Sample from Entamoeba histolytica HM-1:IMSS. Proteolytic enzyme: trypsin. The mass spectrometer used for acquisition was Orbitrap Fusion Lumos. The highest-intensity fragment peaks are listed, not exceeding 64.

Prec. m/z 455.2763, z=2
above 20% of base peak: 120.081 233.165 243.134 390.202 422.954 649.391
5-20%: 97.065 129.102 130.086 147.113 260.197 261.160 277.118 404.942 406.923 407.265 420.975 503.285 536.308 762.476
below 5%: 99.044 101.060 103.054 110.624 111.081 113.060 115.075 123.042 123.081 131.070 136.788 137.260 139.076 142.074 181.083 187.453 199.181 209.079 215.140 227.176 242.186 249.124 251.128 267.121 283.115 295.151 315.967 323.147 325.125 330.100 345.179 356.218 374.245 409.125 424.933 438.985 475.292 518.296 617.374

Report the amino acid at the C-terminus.
K, lysine.

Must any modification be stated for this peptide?
Negative.

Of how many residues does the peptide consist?
Number of residues: 7.

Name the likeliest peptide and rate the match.
FILEFLK, very strong, 99%

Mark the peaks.
  147.113 y1
  260.197 y2
  407.265 y3
  536.308 y4
  649.391 y5
  762.476 y6
  261.160 b2
  374.245 b3
  503.285 b4
  129.102 y1-H2O
  130.086 y1-NH3
  242.186 y2-H2O
  518.296 y4-H2O
  233.165 a2
  475.292 a4
  199.181 IL-CO internal
  215.140 LE-CO internal
  227.176 IL internal
  243.134 LE internal
  249.124 EF-CO internal
  277.118 EF internal
  356.218 ILE internal
  390.202 LEF internal
  120.081 immonium F

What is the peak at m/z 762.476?
m/z: 762.476 | Ion: y6 | Description: the last 6 residues (ILEFLK), charge 1+